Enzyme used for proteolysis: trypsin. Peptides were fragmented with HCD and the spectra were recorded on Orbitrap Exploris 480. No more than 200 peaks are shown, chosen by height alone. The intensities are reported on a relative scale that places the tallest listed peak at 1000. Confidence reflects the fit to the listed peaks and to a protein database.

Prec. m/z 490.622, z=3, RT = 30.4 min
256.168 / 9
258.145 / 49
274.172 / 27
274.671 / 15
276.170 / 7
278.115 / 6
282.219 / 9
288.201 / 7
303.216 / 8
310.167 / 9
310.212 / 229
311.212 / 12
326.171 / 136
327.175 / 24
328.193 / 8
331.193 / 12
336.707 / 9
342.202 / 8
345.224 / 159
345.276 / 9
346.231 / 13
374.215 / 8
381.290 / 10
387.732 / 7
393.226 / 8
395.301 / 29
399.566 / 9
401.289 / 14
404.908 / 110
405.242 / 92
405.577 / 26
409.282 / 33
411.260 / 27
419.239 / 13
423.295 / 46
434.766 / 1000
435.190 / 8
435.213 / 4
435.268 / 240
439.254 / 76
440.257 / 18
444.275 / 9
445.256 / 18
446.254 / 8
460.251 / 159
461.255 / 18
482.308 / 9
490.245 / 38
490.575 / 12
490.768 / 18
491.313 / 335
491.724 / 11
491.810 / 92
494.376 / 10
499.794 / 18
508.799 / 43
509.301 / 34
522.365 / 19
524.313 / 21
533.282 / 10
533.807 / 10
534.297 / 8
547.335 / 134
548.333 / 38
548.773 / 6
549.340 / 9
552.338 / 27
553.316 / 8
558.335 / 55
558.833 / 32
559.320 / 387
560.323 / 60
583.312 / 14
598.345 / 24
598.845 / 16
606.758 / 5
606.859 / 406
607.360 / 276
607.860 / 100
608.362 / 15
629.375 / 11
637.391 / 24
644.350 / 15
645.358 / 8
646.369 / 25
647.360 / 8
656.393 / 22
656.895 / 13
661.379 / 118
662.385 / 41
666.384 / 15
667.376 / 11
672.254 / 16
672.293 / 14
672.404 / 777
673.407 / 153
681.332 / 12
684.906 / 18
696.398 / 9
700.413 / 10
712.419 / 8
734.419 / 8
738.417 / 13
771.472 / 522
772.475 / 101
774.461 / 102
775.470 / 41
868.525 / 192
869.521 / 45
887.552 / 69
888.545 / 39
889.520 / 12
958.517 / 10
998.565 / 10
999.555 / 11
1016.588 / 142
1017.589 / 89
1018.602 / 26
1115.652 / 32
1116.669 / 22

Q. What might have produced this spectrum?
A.
#1 TGVPVEILNPFRK (firm)

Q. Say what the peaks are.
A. y10(2+) at 606.859, y10(2+) iso1 at 607.360, y8 at 1016.588, int PVE at 326.171, y4 at 547.335, y5 at 661.379, y10(3+) at 404.908, y6 at 774.461, y10(2+) iso2 at 607.860, y10(3+) iso1 at 405.242, y8 iso1 at 1017.589, int PVEI at 439.254, y7 at 887.552, y9(2+) at 558.335, b3 at 258.145, y8(2+) at 508.799, y6 iso1 at 775.470, y5 iso1 at 662.385, y4 iso1 at 548.333, y8(2+) iso1 at 509.301, y9(2+) iso1 at 558.833, y9 at 1115.652, int PVEIL at 552.338, y4(2+) at 274.172, y10(3+) iso2 at 405.577, int PVE iso1 at 327.175, y10-NH3(2+) at 598.345, y11(2+) at 656.393, y12(2+) at 684.906, int PVEI iso1 at 440.257, y8-H2O(2+) at 499.794, y10-NH3(2+) iso1 at 598.845, y10(2+) iso3 at 608.362, y5-NH3 at 644.350, y4(2+) iso1 at 274.671, int PVEILN at 666.384, b6 at 583.312, y11(2+) iso1 at 656.895, y5(2+) at 331.193, y8-NH3 at 999.555, b7 at 696.398, y4 iso2 at 549.340, y7(2+) at 444.275, y5-NH3 iso1 at 645.358, int VEI at 342.202, y2 at 303.216, y6(2+) at 387.732
Probably mixed in: LPVLVDLGR [z=2] - b3 at 310.212, y3 at 345.224, b4 at 423.295, y4 at 460.251, b5 at 522.365, y5 at 559.320, b6 at 637.391, y6 at 672.404, y7 at 771.472, y8 at 868.525